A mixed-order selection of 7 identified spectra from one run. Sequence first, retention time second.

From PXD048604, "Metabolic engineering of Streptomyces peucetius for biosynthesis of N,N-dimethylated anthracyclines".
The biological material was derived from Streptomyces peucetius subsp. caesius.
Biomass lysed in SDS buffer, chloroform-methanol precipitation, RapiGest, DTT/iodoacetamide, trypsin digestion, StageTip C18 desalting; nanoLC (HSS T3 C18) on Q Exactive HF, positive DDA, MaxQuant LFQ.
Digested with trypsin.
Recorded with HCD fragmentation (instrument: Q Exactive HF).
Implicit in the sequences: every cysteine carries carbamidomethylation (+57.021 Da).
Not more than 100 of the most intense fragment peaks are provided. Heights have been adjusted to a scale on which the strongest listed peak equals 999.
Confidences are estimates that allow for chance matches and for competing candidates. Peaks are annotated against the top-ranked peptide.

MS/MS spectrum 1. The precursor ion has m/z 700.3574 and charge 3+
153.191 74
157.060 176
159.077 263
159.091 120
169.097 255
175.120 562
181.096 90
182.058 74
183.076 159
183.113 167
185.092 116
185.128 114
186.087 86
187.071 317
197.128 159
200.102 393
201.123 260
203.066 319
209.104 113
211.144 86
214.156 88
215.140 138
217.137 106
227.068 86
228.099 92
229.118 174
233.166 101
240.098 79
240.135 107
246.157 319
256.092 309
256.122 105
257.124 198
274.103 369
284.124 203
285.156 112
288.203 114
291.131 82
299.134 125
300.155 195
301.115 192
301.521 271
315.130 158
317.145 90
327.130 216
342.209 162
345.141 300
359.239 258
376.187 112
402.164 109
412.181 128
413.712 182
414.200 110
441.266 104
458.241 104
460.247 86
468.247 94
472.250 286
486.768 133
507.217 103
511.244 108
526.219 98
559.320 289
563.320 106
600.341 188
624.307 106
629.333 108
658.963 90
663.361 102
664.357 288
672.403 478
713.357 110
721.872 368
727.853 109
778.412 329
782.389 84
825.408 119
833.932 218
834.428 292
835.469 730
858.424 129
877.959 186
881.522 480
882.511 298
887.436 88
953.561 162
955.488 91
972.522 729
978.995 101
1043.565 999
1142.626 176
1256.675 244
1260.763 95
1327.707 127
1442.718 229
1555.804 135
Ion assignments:
175.120	y1 +R
288.203	y2 +L
359.239	y3 +A
559.320	y5 +AE
672.403	y6 +L
835.469	y7 +Y
972.522	y8 +H
486.768	y8 2+
1043.565	y9 +A
1142.626	y10 +V
1256.675	y11 +N
1327.707	y12 +A
664.357	y12 2+
1442.718	y13 +D
721.872	y13 2+
1555.804	y14 +L
778.412	y14 2+
877.959	y16 2+ +AQ
978.995	y18 2+ +SD
345.141	b4
342.209	y3-NH3
955.488	y8-NH3
713.357	y13-NH3 2+
833.932	y15-NH3 2+
327.130	b4-H2O
526.219	b6-H2O
317.145	a4
159.077	internal AS
185.128	internal LA
186.087	internal AN
187.071	internal DA
200.102	internal AQ
201.123	internal LD-CO
203.066	internal SD
209.104	internal AH
229.118	internal LD
256.092	internal ASD-H2O
274.103	internal ASD
285.156	internal ANV
300.155	internal LDA
301.115	internal DAN
315.130	internal DAQ
402.164	internal SDAQ
414.200	internal LDAN
834.428	y15-NH3 2+ iso1
Rank 1: AASDAQLDANVAHYLAEALR
Probability correct: 0.99
Competing matches: none close
Elution time: 64.3 minutes

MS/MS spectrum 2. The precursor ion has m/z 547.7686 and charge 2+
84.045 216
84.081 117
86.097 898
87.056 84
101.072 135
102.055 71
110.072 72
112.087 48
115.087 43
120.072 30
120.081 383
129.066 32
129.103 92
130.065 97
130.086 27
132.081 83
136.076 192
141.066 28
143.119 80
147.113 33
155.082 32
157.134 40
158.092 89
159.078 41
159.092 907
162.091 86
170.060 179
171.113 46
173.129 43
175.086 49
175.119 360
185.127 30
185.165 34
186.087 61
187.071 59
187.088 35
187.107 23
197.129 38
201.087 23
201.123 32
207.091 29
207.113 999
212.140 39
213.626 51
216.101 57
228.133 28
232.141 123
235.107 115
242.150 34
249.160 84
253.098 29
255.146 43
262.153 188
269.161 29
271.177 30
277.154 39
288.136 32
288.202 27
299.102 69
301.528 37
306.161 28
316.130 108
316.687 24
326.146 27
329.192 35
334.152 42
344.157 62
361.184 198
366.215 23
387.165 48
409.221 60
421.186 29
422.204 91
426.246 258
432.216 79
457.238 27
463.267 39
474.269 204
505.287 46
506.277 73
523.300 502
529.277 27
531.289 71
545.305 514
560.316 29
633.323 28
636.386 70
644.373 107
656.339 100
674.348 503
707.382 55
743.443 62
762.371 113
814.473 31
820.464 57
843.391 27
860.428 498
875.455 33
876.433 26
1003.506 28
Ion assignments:
175.119	y1 +R
361.184	y3 +GE
474.269	y4 +L
545.305	y5 +A
674.348	y6 +E
860.428	y7 +W
235.107	b2 +SF
421.186	b3 +W
158.092	y1-NH3
344.157	y3-NH3
457.238	y4-NH3
656.339	y6-H2O
422.204	y7-NH3 2+
207.113	a2
143.119	internal LG-CO
157.134	internal AL-CO
159.078	internal GE-CO
171.113	internal LG
185.127	internal AL
187.071	internal GE
201.087	internal EA
242.150	internal ALG
288.136	internal WE-CO
316.130	internal WE
387.165	internal WEA
84.045	immonium E-H2O
86.097	immonium L/I
102.055	immonium E
112.087	immonium R-NH3
120.081	immonium F
159.092	immonium W
Rank 1: SFWEALGER
Probability correct: 0.99
Competing matches: none close
Probably co-isolated: KLDFEEIQIPPGPR, charge 3, m/z 546.97; its peaks: y3 329.192, y4 426.246, y5 523.300, b5 633.323, y6 636.386, b6 762.371, b7 875.455, b8 1003.506
Elution time: 51.4 minutes

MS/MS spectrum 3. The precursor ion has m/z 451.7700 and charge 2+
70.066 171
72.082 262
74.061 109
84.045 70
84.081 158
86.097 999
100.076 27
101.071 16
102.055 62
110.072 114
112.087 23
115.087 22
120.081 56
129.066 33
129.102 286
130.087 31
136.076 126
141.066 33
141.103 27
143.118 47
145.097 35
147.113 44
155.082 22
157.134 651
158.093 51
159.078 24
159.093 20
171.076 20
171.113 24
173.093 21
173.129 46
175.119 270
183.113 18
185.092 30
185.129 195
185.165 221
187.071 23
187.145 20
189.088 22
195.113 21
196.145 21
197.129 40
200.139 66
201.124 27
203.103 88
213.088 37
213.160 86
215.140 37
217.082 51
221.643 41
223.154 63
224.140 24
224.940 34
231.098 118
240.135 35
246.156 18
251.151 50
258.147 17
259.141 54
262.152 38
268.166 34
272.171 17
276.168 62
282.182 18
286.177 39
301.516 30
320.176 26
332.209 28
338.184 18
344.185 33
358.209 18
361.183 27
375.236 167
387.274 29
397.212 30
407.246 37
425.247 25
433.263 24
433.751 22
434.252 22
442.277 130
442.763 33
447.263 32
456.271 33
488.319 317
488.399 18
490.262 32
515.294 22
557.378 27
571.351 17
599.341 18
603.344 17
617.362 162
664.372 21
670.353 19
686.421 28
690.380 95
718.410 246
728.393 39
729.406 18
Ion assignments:
175.119	y1 +R
276.168	y2 +T
375.236	y3 +V
488.319	y4 +I
617.362	y5 +E
718.410	y6 +T
185.129	b2 +AL
286.177	b3 +T
158.093	y1-NH3
259.141	y2-NH3
358.209	y3-NH3
407.246	y7-H2O 2+
268.166	b3-H2O
397.212	b4-H2O
157.134	a2
442.763	precursor-H2O 2+
173.129	internal VT-CO
183.113	internal VT-H2O
185.165	internal IV-CO
187.145	internal LT-CO
197.129	internal LT-H2O
201.124	internal VT
203.103	internal TE-CO
213.088	internal TE-H2O
213.160	internal IV
215.140	internal LT
231.098	internal TE
344.185	internal LTE
72.082	immonium V
74.061	immonium T
84.045	immonium E-H2O
86.097	immonium L/I
102.055	immonium E
112.087	immonium R-NH3
Rank 1: ALTEIVTR
Probability correct: 0.99
Competing matches: none close
Elution time: 32.8 minutes

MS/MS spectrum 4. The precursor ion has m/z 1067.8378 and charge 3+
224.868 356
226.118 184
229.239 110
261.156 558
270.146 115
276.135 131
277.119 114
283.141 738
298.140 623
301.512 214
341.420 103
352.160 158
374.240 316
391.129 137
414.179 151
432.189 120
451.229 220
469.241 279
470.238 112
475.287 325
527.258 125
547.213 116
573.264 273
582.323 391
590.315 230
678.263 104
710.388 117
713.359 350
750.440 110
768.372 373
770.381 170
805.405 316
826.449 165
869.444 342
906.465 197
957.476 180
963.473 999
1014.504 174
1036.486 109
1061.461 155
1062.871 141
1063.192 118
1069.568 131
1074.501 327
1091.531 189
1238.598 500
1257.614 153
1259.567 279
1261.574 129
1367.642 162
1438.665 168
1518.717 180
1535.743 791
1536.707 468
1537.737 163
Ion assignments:
261.156	y2 +NK
374.240	y3 +L
475.287	y4 +T
590.315	y5 +D
805.405	y7 +SQ
963.473	y9 +GT
1091.531	y10 +Q
1238.598	y11 +F
1367.642	y12 +E
1438.665	y13 +A
1535.743	y14 +P
768.372	y14 2+
527.258	b5
713.359	b7 +SV
826.449	b8 +I
1014.504	b10 +MG
1074.501	y10-NH3
1518.717	y14-NH3
276.135	internal FQ
277.119	internal EF
283.141	internal PGQ
298.140	internal PAE
391.129	internal GSMD
414.179	internal MPGQ
469.241	internal PGQSV
573.264	internal PAEFQ
582.323	internal PGQSVI
Rank 1: LMPGQSVIMGVGSMDYPAEFQGTSQDTLNK
Probability correct: 0.99
Competing matches: none close
Elution time: 62.1 minutes

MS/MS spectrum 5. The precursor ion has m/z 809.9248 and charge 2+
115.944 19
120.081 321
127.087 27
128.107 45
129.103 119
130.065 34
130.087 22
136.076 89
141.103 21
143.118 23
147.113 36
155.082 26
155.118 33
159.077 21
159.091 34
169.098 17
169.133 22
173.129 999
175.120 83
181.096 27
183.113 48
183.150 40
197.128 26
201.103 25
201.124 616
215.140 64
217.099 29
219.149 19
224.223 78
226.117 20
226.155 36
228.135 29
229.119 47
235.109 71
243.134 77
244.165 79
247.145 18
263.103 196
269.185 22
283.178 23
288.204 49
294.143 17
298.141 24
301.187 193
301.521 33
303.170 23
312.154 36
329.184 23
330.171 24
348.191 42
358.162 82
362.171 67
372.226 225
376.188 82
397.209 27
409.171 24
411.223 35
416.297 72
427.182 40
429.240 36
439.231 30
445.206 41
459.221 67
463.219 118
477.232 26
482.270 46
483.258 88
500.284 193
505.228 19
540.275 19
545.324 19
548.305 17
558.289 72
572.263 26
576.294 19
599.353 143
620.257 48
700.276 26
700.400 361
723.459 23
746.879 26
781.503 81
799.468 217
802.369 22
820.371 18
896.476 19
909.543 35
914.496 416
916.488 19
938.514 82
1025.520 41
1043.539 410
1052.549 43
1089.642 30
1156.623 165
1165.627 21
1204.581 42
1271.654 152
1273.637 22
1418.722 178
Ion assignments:
147.113	y1 +K
244.165	y2 +P
301.187	y3 +G
372.226	y4 +A
500.284	y5 +Q
599.353	y6 +V
700.400	y7 +T
799.468	y8 +V
914.496	y9 +D
1043.539	y10 +E
1156.623	y11 +L
1271.654	y12 +D
1418.722	y13 +F
201.124	b2 +TV
348.191	b3 +F
463.219	b4 +D
820.371	b7 +LED
129.103	y1-H2O
130.087	y1-NH3
226.155	y2-H2O
283.178	y3-H2O
483.258	y5-NH3
896.476	y9-H2O
1025.520	y10-H2O
183.113	b2-H2O
445.206	b4-H2O
558.289	b5-H2O
802.369	b7-H2O
173.129	a2
127.087	internal GP-CO
155.082	internal GP
215.140	internal LE-CO
219.149	internal VF-CO
226.117	internal AGP
228.135	internal VQ
229.119	internal DL
235.109	internal FD-CO
243.134	internal LE
247.145	internal VF
263.103	internal FD
329.184	internal TVQ
358.162	internal DLE
362.171	internal VFD
376.188	internal FDL
505.228	internal FDLE
120.081	immonium F
Rank 1: TVFDLEDVTVQAGPK
Probability correct: 0.99
Competing matches: none close
Elution time: 53.1 minutes

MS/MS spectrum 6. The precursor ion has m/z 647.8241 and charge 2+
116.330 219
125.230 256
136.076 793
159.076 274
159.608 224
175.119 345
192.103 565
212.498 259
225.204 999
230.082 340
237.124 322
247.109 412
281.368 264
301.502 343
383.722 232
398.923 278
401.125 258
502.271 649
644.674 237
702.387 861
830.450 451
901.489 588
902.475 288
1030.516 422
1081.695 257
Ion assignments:
175.119	y1 +R
502.271	y4 +AQQ
702.387	y6 +TV
830.450	y7 +Q
901.489	y8 +A
1030.516	y9 +E
247.109	b2-H2O
237.124	a2
136.076	immonium Y
Rank 1: YTEAQTVAQQR
Probability correct: 0.99
Competing matches: none close
Elution time: 21.1 minutes

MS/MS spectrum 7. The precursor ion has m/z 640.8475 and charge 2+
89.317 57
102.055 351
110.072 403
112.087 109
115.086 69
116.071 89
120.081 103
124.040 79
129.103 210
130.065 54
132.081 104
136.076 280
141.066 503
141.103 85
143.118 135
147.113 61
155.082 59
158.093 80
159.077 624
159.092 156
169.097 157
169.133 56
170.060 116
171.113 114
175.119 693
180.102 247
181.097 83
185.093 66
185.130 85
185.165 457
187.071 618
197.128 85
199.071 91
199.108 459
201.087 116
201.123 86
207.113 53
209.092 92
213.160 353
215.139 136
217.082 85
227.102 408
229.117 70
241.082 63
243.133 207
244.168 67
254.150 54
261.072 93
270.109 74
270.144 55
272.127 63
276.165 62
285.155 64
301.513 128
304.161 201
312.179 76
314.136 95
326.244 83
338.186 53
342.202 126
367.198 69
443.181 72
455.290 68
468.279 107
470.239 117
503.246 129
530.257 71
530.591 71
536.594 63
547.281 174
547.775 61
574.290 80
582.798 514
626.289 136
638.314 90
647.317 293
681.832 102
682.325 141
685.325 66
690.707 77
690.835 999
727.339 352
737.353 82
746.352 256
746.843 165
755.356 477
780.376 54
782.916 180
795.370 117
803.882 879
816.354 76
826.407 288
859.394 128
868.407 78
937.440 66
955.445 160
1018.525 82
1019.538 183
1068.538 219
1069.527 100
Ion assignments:
175.119	y1 +R
338.186	y2 +Y
626.289	y5 +SSN
727.339	y6 +T
826.407	y7 +V
955.445	y8 +E
1068.538	y9 +L
213.160	b2 +LV
326.244	b3 +L
455.290	b4 +E
158.093	y1-NH3
937.440	y8-H2O
185.165	a2
102.055	immonium E
112.087	immonium R-NH3
136.076	immonium Y
Rank 1: LVLEVTSSNYR
Probability correct: 0.99
Competing matches: none close
Elution time: 40.3 minutes